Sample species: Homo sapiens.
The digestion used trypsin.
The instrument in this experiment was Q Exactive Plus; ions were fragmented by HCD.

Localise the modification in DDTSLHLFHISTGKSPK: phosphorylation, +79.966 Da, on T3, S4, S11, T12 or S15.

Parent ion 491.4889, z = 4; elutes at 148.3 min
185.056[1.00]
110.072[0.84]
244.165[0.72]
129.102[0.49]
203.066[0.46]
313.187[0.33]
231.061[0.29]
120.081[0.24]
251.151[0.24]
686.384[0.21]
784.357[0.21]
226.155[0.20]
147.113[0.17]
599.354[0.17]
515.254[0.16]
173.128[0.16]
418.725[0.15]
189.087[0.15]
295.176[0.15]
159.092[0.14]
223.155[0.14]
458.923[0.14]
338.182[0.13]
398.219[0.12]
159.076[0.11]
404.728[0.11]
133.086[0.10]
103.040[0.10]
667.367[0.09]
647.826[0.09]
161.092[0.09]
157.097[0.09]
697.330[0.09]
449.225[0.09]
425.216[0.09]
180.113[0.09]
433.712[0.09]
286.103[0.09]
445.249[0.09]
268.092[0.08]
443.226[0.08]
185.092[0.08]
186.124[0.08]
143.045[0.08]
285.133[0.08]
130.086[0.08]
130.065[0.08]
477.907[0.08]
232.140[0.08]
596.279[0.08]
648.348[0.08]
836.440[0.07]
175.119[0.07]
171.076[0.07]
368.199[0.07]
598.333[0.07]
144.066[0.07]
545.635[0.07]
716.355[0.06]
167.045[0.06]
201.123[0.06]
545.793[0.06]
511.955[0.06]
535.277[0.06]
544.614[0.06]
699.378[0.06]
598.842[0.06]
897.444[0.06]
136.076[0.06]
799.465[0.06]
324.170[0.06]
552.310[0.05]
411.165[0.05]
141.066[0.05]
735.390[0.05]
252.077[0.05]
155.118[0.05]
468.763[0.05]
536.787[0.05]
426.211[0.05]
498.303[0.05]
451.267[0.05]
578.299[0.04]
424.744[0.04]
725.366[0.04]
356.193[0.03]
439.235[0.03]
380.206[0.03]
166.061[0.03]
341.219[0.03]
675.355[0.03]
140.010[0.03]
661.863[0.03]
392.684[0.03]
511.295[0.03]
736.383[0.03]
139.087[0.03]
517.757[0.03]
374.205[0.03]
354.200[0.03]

The assignment to S15 agrees with y(3) at 411.165 and y(5) at 596.279, while the assignment to T12 does not. When tested against y(3) at 411.165, y(5) at 596.279 and y(6) at 697.330, the placement at S15 holds and the placement at S11 does not. The evidence from y(11) 2+ at 647.826, y(6) at 697.330 and y(7) at 784.357 fits S15 and not S4. So it is S15: DDTSLHLFHISTGKS[Phospho]PK.

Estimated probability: 0.99
Explained peaks: imm(H) (110.072) | imm(F) (120.081) | y(1)-H2O (129.102) | y(1)-NH3 (130.086) | int TG-H2O (141.066) | y(1) (147.113) | y(3)-H3PO4 2+ (157.097) | int TG (159.076) | int TS-CO (161.092) | int TS-H2O (171.076) | int SL-CO (173.128) | int GK (186.124) | int TS (189.087) | int SL (201.123) | a(2) (203.066) | int LH-CO (223.155) | y(2)-H2O (226.155) | b(2) (231.061) | y(2) (244.165) | int LH (251.151) | int FH (285.133) | y(3)-H3PO4 (313.187) | int SLH (338.182) | int STGK (374.205) | y(7) 2+ (392.684) | int HLF (398.219) | y(3) (411.165) | y(8) 2+ (449.225) | int SLHL (451.267) | y(9)-H3PO4 2+ (468.763) | y(12) 3+ (477.907) | y(5)-H3PO4 (498.303) | y(9) 2+ (517.757) | int HLFH (535.277) | y(14) 3+ (544.614) | y(15) 3+ (578.299) | y(5) (596.279) | y(11)-H3PO4 2+ (598.842) | y(6)-H3PO4 (599.354) | y(11) 2+ (647.826) | y(12)-H3PO4 2+ (667.367) | y(7)-H3PO4 (686.384) | y(6) (697.330) | y(12) 2+ (716.355) | y(7) (784.357) | y(8)-H3PO4 (799.465) | y(8) (897.444)